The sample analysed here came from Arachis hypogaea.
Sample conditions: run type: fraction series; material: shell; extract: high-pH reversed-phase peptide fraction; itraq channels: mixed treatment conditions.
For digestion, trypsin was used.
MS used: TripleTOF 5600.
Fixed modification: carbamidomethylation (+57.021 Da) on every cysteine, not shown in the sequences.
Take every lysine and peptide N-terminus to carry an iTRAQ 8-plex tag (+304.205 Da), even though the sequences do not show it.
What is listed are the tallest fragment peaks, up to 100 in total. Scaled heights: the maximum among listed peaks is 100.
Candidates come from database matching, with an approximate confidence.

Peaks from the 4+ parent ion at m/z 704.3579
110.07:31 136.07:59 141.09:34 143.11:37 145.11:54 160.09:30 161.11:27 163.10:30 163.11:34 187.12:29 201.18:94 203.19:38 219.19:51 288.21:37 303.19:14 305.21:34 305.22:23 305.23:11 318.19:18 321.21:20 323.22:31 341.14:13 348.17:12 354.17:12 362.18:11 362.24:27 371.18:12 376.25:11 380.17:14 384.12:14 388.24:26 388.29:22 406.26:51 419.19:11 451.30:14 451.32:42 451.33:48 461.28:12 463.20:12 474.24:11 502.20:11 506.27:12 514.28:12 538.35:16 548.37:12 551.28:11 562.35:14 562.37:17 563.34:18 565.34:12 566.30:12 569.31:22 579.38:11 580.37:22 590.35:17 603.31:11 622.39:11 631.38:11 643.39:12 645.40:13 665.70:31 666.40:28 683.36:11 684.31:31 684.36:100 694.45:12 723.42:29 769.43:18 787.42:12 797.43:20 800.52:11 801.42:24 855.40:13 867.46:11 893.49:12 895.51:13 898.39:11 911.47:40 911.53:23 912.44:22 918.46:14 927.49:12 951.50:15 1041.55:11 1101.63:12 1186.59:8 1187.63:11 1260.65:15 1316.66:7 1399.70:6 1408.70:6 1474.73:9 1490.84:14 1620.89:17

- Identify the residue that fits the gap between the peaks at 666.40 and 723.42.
  Gap 57.02: glycine (G), residue mass 57.02.

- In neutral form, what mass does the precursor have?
  The m/z less the proton mass (1.00728), all multiplied by 4, is 2813.402 Da.

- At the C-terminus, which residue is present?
  Lysine (K)

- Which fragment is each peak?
  684.36 [b3], 136.07 [immonium Y], 406.26 [b1], 451.32 [y1], 911.47 [b5], 723.42 [y4], 666.40 [y3], 569.31 [b2], 797.43 [b4], 769.43 [a4], 562.35 [y2-NH3], 1490.84 [b7]

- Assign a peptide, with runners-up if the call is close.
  {"TYDLNFKEENNDGSQK": "99%"}

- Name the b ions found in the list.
  b1, b2, b3, b4, b5 and b7.

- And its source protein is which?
  phosphopyruvate hydratase (Ahy_B05g074162, A0A444YY24), residues 263 to 278 (shared; other genes: 1).

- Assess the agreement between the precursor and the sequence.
  The calculated m/z is 704.3723, so the error is -20.4 ppm.